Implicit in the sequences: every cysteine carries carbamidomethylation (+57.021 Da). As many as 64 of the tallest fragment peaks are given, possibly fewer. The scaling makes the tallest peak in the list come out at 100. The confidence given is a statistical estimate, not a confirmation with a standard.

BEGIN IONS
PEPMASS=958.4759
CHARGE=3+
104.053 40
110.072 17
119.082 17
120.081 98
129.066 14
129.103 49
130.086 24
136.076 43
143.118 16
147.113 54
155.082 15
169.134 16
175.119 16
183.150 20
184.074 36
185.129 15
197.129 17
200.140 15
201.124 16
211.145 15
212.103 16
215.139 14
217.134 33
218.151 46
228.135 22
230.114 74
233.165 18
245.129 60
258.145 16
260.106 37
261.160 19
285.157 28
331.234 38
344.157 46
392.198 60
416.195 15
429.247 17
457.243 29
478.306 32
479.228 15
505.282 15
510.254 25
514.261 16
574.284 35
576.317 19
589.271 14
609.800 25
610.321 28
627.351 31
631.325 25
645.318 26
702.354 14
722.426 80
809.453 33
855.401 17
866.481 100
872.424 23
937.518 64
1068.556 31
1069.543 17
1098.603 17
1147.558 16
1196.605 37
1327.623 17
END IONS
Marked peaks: y1 +K = 147.113 | y2 +A = 218.151 | y3 +L = 331.234 | y4 +F = 478.306 | y6 +PF = 722.426 | y7 +S = 809.453 | y8 +G = 866.481 | y9 +A = 937.518 | y10 +M = 1068.556 | y12 +GA = 1196.605 | b2 +TQ = 230.114 | b3 +N = 344.157 | b4 +L = 457.243 | b5 +G = 514.261 | b6 +I = 627.351 | b8 +NM = 872.424 | b11 +FAG = 1147.558 | y1-H2O = 129.103 | y1-NH3 = 130.086 | y2-H2O = 200.140 | y2-NH3 = 201.124 | b2-H2O = 212.103 | b6-NH3 = 610.321 | b8-NH3 = 855.401 | a4 = 429.247 | AG internal = 129.066 | LA internal = 185.129 | PF-CO internal = 217.134 | NL internal = 228.135 | FL-CO internal = 233.165 | PF internal = 245.129 | SGI internal = 258.145 | MGA internal = 260.106 | FL internal = 261.160 | NLG internal = 285.157 | PFF internal = 392.198 | GINM internal = 416.195 | SPFF internal = 479.228 | PFFL internal = 505.282 | PFFLA internal = 576.317 | Imm-M = 104.053 | Imm-F = 120.081
First choice: TQNLGINMFAGAASGIMGAMAGSPFFLAK
Certainty: 99%
Mods: none | Intensity explained: 76% | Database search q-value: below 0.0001 | Source protein: Mitochondrial oxaloacetate transporter (NCU07884, Q7SB09) | Position in protein: 106-134 | Residues whose order the peaks leave open: T1-Q2, N7-M8, F9-G11, A12-M17, G18-A19, P24-F25

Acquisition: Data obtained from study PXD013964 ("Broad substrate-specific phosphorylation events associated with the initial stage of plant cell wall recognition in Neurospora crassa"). Organism(s): Neurospora crassa. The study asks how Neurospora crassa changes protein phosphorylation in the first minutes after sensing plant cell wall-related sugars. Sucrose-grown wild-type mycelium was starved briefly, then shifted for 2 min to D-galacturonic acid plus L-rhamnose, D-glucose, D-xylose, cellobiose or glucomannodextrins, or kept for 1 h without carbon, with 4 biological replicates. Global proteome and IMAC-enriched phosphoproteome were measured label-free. Proteins were digested with trypsin. Mass spectrometer: Q Exactive.